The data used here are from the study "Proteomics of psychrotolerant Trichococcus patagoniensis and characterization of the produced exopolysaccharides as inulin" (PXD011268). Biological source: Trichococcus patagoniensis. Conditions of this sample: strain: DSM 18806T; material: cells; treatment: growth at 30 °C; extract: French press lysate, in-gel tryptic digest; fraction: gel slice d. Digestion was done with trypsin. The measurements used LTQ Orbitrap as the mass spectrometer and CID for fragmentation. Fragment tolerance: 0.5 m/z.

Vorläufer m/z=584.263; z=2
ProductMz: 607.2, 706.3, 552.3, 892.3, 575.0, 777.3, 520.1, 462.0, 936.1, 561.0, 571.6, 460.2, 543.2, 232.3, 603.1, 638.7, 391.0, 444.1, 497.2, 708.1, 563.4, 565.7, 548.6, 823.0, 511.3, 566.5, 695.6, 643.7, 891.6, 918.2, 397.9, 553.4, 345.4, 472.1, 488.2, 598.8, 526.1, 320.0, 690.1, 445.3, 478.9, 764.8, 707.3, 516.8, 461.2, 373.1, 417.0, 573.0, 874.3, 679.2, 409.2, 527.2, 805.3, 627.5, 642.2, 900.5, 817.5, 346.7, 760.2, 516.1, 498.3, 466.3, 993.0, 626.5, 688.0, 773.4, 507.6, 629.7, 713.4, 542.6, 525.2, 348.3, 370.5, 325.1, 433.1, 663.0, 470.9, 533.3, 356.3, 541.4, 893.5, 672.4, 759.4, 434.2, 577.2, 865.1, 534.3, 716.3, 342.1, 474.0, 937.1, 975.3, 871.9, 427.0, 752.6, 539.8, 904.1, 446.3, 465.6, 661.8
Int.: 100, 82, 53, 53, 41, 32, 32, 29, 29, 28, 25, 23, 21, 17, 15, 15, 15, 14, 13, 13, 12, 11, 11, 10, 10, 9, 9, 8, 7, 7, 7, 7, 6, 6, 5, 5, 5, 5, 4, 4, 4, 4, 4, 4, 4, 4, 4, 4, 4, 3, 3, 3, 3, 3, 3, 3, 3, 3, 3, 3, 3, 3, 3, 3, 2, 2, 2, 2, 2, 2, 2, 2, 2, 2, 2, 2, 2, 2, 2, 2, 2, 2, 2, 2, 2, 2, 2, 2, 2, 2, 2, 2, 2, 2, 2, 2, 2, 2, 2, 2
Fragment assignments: y2 +GR 232.3, y4 +DL 460.2, y5 +M(ox) 607.2, y6 +V 706.3, y7 +A 777.3, y8 +D 892.3, y9 2+ +M(ox) 520.1, y10 2+ +G 548.6, b4 391.0, b5 +A 462.0, b6 +V 561.0, b7 +M(ox) 708.1, b8 +D 823.0, b9 +L 936.1, y7-H2O 759.4, y7-NH3 760.2, y8-H2O 874.3, y9-H2O 2+ 511.3, b4-H2O 373.1, b5-H2O 444.1, b6-H2O 543.2, b7-H2O 690.1, b8-H2O 805.3, b9-H2O 918.2, b10-H2O 975.3, precursor-H2O 2+ 575.0, b5-H2O M+1 445.3, y4 M+1 461.2, y6 M+1 707.3, y8 M+1 893.5, b9 M+1 937.1
Putative IDs: {"AGM(ox)DAVM(ox)DLGR": "99%"}
PTMs: oxidation on M3 and oxidation on M7; Molecular formula: C45H78N14O18S2; Calculated mass: 1166.5060 Da; Explained intensity: 64%; Bonds covered: 9 of 10; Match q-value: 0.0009; Protein: Bifunctional protein PyrR (pyrR, A0A2T5IL20); Location: 115-125; Organism: Trichococcus patagoniensis; Residues the ladder does not order: G10-R11